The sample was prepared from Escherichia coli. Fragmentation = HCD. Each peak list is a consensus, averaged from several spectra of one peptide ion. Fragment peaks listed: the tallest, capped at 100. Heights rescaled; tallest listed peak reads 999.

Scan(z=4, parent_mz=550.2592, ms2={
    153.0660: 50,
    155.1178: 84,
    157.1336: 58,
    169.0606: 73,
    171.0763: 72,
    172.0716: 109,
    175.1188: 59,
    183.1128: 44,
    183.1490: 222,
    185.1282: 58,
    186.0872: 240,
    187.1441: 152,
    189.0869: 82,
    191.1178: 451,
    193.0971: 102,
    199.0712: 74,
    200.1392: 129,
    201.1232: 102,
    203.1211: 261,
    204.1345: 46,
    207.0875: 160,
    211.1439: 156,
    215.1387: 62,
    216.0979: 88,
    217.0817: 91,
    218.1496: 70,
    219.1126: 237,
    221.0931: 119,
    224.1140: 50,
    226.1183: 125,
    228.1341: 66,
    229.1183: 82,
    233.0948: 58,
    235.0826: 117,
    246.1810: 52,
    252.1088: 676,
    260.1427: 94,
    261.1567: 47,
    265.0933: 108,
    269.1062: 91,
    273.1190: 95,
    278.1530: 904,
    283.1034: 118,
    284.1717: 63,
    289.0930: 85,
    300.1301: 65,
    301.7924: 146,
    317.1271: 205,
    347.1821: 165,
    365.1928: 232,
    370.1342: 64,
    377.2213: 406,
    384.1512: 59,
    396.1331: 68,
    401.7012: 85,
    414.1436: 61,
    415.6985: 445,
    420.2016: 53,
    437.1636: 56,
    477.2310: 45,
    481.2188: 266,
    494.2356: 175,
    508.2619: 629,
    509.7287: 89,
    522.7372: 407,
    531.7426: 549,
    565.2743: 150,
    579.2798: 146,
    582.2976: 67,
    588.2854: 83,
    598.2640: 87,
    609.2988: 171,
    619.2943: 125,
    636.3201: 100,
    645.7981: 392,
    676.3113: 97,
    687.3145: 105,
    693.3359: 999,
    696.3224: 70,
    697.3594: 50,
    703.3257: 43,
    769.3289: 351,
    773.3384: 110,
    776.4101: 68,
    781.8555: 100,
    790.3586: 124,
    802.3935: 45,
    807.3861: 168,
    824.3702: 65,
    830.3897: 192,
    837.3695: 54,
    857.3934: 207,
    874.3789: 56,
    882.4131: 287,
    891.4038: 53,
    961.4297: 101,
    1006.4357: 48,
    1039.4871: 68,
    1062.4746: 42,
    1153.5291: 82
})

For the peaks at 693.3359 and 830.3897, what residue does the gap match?
That is a gap of 137.0538, so it matches histidine (H) (residue mass 137.0589).

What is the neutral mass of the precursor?
2197.008 Da, from (m/z − 1.00728) × 4.

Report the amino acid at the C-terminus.
K = lysine.

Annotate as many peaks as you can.
278.1530 = y2 +MK | 377.2213 = y3 +V | 508.2619 = y4 +M | 636.3201 = y5 +Q | 807.3861 = y7 +NG | 619.2943 = y11^2+ | 252.1088 = b2 +HN | 365.1928 = b3 +I | 494.2356 = b4 +E | 565.2743 = b5 +A | 693.3359 = b6 +Q | 830.3897 = b7 +H | 415.6985 = b7^2+ | 961.4297 = b8 +M | 481.2188 = b8^2+ | 1062.4746 = b9 +T | 531.7426 = b9^2+ | 588.2854 = b10^2+ +I | 645.7981 = b11^2+ +D | 696.3224 = b12^2+ +T | 781.8555 = b14^2+ +NG | 260.1427 = y2-18 | 790.3586 = y7-17 | 891.4038 = y8-17 | 1006.4357 = y9-17 | 235.0826 = b2-17 | 676.3113 = b6-17 | 522.7372 = b9-18^2+ | 579.2798 = b10-18^2+ | 687.3145 = b12-18^2+ | 773.3384 = b14-17^2+ | 837.3695 = b15-17^2+ | 224.1140 = a2 | 802.3935 = a7 | 172.0716 = NG internal | 186.0872 = GQ internal | 187.1441 = TI-28 internal | 189.0869 = DT-28 internal | 199.0712 = DT-18 internal | 200.1392 = NI-28 internal | 201.1232 = ID-28 internal | 215.1387 = TI internal | 216.0979 = TN internal | 217.0817 = DT internal | 228.1341 = NI internal | 229.1183 = ID internal | 233.0948 = MT internal | 269.1062 = HM internal | 273.1190 = TNG internal | 300.1301 = NGQ internal | 317.1271 = GQM internal

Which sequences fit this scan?
HNIEAQHMTIDTNGQMVMK, probability 0.99

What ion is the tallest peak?
It is b6 at m/z 693.3359: the first 6 residues (HNIEAQ), charge 1+.

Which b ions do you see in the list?
b2, b3, b4, b5, b6, b7, b8, b9, b10, b11, b12 and b14.

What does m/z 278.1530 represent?
m/z: 278.1530 | Ion: y2 | Description: the last 2 residues (MK), charge 1+

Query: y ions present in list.
y2, y3, y4, y5, y7 and y11.